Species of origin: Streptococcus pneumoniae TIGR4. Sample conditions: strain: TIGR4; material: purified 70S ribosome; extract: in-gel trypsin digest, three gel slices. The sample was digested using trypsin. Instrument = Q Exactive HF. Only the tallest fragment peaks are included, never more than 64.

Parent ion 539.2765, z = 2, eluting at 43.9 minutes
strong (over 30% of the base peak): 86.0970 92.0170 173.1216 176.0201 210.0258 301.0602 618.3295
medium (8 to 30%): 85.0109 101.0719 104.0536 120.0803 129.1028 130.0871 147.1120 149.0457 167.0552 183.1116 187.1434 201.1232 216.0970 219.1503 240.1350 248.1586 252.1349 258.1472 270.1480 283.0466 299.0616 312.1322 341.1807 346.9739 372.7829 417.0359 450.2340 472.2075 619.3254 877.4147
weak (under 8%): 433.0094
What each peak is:
* 86.0970 = imm. L/I
* 618.3295 = y(6)
* 104.0536 = imm. M
* 129.1028 = y(1)-H2O
* 147.1120 = y(1)
* 240.1350 = b(3)-H2O
* 216.0970 = int. SGA
* 201.1232 = b(2)
* 341.1807 = int. PATA
* 252.1349 = y(5)-H2O++
* 450.2340 = y(4)
* 877.4147 = y(9)
* 183.1116 = b(2)-H2O
* 130.0871 = y(1)-NH3
* 258.1472 = b(3)
ID: LSGAMPATAMK
Confidence: 99%
Chemical formula: C45H80N12O14S2
Calculated monoisotopic mass: 1076.5358 Da
Precursor error: +2.4 ppm
Share of listed intensity explained: 43%
Backbone bonds with an ion: 5 of 10
Protein: Cell wall surface anchor family protein (SP_0463, A0A0H2UNM7)
Location: 109-119
Protein's organism: Streptococcus pneumoniae
Order taken from the database: L1-S2, A4-M5, P6-A7, T8-M10